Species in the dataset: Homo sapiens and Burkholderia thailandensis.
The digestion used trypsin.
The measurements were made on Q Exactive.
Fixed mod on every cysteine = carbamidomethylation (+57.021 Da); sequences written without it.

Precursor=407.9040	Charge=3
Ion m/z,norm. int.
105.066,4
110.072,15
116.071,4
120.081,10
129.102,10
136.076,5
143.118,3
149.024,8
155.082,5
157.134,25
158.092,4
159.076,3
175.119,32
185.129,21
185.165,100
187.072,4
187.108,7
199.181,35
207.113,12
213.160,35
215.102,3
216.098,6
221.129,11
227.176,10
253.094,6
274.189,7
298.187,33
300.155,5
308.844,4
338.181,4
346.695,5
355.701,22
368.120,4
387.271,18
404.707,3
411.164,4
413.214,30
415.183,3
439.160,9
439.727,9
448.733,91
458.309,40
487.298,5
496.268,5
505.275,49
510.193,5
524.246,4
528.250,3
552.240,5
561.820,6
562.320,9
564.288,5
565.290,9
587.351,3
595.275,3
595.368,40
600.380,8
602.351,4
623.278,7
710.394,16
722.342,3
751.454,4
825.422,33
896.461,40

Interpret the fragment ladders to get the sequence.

In neutral form, the 3+ precursor at m/z 407.9040 has a mass of 1220.690 Da.

y series (read from the C-terminus; start 19.018, water plus a proton):
y1 175.119: +156.101 = R
y2 274.189: +99.070 = V
y3 387.271: +113.082 = L/I
y4 458.309: +71.038 = A
y5 595.368: +137.059 = H
y6 710.394: +115.026 = D
y7 825.422: +115.028 = D
y8 896.461: +71.039 = A
MH+ - last y ion: 325.24 = an unassigned stretch

Putting the steps together: (325.24 Da)ADDHALVR. This is not a full sequence. Each L may be isoleucine.

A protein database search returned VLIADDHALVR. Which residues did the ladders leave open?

Gap 325.24 -> VLI (325.237)
Total: 1220.688 Da calculated, 1220.690 Da from the precursor.

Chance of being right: 99%
Marked peaks: 110.072: immonium H; 157.134: IA-CO internal; 158.092: y1-NH3; 159.076: AD-CO internal; 175.119: y1; 185.129: IA internal; 185.165: a2; 187.072: AD internal; 199.181: LI-CO internal; 213.160: b2; 227.176: LI internal; 253.094: DH internal; 274.189: y2; 298.187: y5 2+; 300.155: IAD internal; 346.695: y6-H2O 2+; 355.701: y6 2+; 368.120: DDH internal; 387.271: y3; 413.214: y7 2+; 415.183: IADD internal; 439.160: ADDH internal; 439.727: y8-H2O 2+; 448.733: y8 2+; 458.309: y4; 496.268: y9-H2O 2+; 505.275: y9 2+; 561.820: y10 2+; 595.368: y5; 710.394: y6; 825.422: y7; 896.461: y8